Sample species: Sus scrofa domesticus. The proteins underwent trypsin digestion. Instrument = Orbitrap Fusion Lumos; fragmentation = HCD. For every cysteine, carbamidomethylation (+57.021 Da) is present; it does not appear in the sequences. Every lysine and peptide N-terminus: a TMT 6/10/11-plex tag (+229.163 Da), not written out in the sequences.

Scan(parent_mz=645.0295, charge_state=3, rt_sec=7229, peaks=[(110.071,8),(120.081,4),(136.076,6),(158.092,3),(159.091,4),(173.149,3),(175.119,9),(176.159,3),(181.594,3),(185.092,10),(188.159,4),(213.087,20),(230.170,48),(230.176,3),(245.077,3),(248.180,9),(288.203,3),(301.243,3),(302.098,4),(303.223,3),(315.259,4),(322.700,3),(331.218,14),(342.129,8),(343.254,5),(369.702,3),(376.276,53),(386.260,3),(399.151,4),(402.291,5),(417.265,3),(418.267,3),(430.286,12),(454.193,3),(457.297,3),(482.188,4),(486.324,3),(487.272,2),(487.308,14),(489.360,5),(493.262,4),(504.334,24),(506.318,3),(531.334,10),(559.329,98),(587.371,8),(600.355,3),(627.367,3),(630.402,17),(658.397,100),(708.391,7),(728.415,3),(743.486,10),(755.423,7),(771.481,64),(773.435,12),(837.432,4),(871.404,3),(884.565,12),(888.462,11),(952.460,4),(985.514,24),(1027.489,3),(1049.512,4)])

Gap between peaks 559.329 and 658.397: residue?
The residue matching the gap of 99.068 is valine (V), residue mass 99.068.

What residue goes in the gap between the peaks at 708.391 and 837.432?
The interval measures 129.041 and matches glutamate (E), residue mass 129.043.

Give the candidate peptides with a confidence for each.
1. TVEVLLPDEGM[+15.9949]QK, probability 99%

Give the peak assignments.
185.092 (int(PD-CO)) | 213.087 (int(PD)) | 230.170 (tag ion) | 245.077 (int(DE)) | 302.098 (int(DEG)) | 303.223 (a1) | 331.218 (b1) | 342.129 (int(PDE)) | 376.276 (y1) | 399.151 (int(PDEG)) | 402.291 (a2) | 430.286 (b2) | 486.324 (y2-H2O) | 487.308 (y2-NH3) | 504.334 (y2) | 531.334 (a3) | 559.329 (b3) | 587.371 (y3-CH4SO) | 630.402 (a4) | 658.397 (b4) | 708.391 (y4) | 743.486 (a5) | 771.481 (b5) | 773.435 (y5-CH4SO) | 837.432 (y5) | 884.565 (b6) | 888.462 (y6-CH4SO) | 952.460 (y6) | 985.514 (y7-CH4SO) | 1049.512 (y7)

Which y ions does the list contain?
y1, y2, y4, y5, y6 and y7.

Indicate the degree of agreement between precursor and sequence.
Compared with the calculated m/z (645.0287), the error amounts to +1.2 ppm.

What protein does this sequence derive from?
SEC14 like lipid binding 3 (SEC14L3, A0A286ZQ63), residues 380 to 392.